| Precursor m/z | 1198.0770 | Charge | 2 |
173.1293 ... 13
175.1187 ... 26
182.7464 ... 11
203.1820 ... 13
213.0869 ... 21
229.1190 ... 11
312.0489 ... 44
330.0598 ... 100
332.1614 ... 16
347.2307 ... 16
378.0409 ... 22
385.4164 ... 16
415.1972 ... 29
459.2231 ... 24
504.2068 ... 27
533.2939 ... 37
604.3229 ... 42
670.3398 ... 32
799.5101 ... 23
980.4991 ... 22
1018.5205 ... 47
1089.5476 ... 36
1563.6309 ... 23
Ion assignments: 347.2307 -> y3 | 533.2939 -> y5 | 604.3229 -> y6 | 1018.5205 -> y10 | 1089.5476 -> y11 | 504.2068 -> b5-H2O | 415.1972 -> int WDL
Ranked matches: {"SGETFWDLLEQAASQQAGETVK": "toss-up"}
Neutral mass: 2394.139 Da

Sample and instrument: Runs appear to be phosphoproteomic analyses (HAMMOC phosphopeptide enrichment) of Klebsiella pneumoniae and a magA-related sample. Proteolytic enzyme: trypsin.